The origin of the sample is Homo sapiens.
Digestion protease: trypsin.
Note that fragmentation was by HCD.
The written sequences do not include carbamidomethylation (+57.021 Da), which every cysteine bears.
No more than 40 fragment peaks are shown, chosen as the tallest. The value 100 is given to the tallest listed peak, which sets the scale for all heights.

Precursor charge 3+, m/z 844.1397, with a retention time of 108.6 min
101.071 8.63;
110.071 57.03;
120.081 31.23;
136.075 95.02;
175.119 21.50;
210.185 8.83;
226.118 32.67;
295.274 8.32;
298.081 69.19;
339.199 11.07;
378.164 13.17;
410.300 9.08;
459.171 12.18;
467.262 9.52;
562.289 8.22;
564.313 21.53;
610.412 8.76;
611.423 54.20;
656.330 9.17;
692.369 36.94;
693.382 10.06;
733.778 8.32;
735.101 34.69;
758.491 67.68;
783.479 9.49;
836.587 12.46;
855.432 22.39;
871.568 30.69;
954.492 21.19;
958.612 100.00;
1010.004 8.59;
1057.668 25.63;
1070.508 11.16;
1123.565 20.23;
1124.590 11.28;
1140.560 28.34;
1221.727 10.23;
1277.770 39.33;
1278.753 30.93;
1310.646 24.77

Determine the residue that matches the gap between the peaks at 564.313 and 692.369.
Between the peaks lies a gap of 128.056, matching glutamine (Q), for which the residue mass is 128.059.

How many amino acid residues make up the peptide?
22 residues in total.

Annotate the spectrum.
175.119 = y1 +R; 611.423 = y5; 758.491 = y6 +F; 871.568 = y7 +L; 958.612 = y8 +S; 1057.668 = y9 +V; 1277.770 = y11 +GY; 226.118 = b2 +PQ; 564.313 = b5 +PQL; 692.369 = b6 +Q; 855.432 = b7 +Y; 954.492 = b8 +V; 1140.560 = b10 +DA; 339.199 = int PQL; 378.164 = int YVD; 467.262 = int QPQL; 101.071 = immonium Q; 120.081 = immonium F; 136.075 = immonium Y

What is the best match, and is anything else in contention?
* PQPQLQYVDALGYVSLFPLLLR	secure

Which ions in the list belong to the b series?
b2, b5, b6, b7, b8 and b10.